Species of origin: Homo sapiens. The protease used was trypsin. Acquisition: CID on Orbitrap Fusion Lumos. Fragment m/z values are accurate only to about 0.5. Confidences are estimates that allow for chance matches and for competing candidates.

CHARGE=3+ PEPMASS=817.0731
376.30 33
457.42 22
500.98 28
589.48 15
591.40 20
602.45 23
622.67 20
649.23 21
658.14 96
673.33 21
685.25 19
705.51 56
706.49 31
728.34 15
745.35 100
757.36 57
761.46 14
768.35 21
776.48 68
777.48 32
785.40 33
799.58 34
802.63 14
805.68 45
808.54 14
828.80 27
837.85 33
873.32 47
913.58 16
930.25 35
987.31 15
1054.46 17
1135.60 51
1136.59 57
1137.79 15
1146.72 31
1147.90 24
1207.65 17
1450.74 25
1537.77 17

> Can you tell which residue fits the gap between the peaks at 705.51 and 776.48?
The spacing comes out at 70.97. That corresponds to alanine (A), residue mass 71.04.

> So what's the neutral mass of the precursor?
A neutral mass of 2448.197 Da follows from (m/z − 1.00728) × 3.

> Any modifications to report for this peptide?
Yes. Modification list: a TMT 6/10/11-plex tag on the N-terminus, carbamidomethylation on C6 and a TMT 6/10/11-plex tag on K19.

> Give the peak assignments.
376.30 (y1) | 591.40 (y3) | 705.51 (y4) | 776.48 (y5) | 913.58 (y6) | 457.42 (y6^2) | 500.98 (y7^2) | 622.67 (y10^2) | 658.14 (y11^2) | 1054.46 (y18^2) | 761.46 (b5) | 1135.60 (b8) | 837.85 (b14^2) | 873.32 (b15^2) | 930.25 (b16^2) | 987.31 (b17^2) | 706.49 (y4 isotope) | 777.48 (y5 isotope)

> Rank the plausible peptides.
[+229.1629]-LSTTEC[+57.0215]VDAGGESHANNTK[+229.1629], 99%

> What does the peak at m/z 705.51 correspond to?
You are looking at y4 at m/z 705.51, which corresponds to the last 4 residues (NNTK), charge 1+.

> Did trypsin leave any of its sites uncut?
Count: 0.

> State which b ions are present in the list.
b5, b8, b14, b15, b16 and b17.